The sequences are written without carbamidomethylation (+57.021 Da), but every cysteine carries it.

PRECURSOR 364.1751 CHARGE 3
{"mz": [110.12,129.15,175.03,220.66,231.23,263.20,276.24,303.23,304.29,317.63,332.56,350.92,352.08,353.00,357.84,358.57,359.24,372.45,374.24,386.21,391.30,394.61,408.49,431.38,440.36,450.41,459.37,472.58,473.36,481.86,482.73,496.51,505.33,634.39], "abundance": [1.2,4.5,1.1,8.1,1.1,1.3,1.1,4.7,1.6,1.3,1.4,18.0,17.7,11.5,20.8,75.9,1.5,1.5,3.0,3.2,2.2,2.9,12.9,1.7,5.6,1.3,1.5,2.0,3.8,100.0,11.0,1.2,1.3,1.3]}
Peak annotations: 303.23: y2 +QR, 440.36: y3 +H, 220.66: y3 2+, 350.92: y5 2+ +ME, 408.49: y6 2+ +D, 481.86: y7 2+ +F, 391.30: b3 +KFD, 394.61: b6 2+ +MEH, 374.24: b3-NH3, 358.57: parent-H2O 3+
Sequences that fit: {"KFDMEHQR": "99%"}
PTMs: none
Molecular formula: C46H71N15O14S
Precursor error: +0.8 ppm
Intensity explained: 71%
Backbone bonds with an ion: 5 of 7
Species: Trypanosoma brucei
Observed mass: 1089.503 Da
Residues whose order the peaks leave open: M4-E5, Q7-R8

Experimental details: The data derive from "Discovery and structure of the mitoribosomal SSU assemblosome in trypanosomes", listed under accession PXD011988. Organism: Trypanosoma brucei brucei TREU927. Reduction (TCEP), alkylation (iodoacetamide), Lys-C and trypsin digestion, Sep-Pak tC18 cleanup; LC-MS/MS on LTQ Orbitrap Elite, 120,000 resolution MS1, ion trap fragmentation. Sample details: strain: TREU927; material: affinity-purified mitoribosomal small subunit assembly intermediate. The peptides come from proteins digested with trypsin. Instrument used: LTQ Orbitrap Elite. MS2 resolution: low (0.5 m/z tolerance).